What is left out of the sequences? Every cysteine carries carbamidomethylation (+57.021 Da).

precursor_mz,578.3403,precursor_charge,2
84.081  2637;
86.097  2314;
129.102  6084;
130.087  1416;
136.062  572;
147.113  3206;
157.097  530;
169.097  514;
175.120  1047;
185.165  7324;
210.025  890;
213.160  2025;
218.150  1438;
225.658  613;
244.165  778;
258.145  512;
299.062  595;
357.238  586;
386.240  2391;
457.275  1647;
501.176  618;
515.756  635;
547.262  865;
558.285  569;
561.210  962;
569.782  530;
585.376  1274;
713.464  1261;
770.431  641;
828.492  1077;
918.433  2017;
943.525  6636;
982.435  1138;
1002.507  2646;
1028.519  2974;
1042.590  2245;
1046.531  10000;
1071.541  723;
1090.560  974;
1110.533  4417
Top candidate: LVDDKKAPAAK - almost certain, 99%
Error: +0.1 ppm
Share of listed intensity explained: 56%
Bond coverage: 9 of 10
Protein's organism: Saccharomyces cerevisiae
Order not shown by the fragments: P8-A9
What each peak is:
| m/z | ion |
|---|---|
| 147.113 | y1 +K |
| 218.150 | y2 +A |
| 386.240 | y4 +PA |
| 457.275 | y5 +A |
| 585.376 | y6 +K |
| 713.464 | y7 +K |
| 357.238 | y7^2 |
| 828.492 | y8 +D |
| 943.525 | y9 +D |
| 1042.590 | y10 +V |
| 213.160 | b2 +LV |
| 770.431 | b7 |
| 129.102 | y1-H2O |
| 130.087 | y1-NH3 |
| 185.165 | a2 |
| 169.097 | int AP |
| 84.081 | imm. K-NH3 |
| 86.097 | imm. L/I |

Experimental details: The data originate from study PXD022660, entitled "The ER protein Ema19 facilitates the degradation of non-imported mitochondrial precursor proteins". The study covers Chlamydomonas reinhardtii and Saccharomyces cerevisiae. Recorded for this sample: material: cell lysate; medium: full medium with 2% glucose; extract: GFP-Trap co-immunoprecipitation, on-bead tryptic digest. Proteins were digested with trypsin. Note that the instrument was Q Exactive HF. Fragment m/z values are singly charged equivalents where a charge could be assigned, and as recorded otherwise.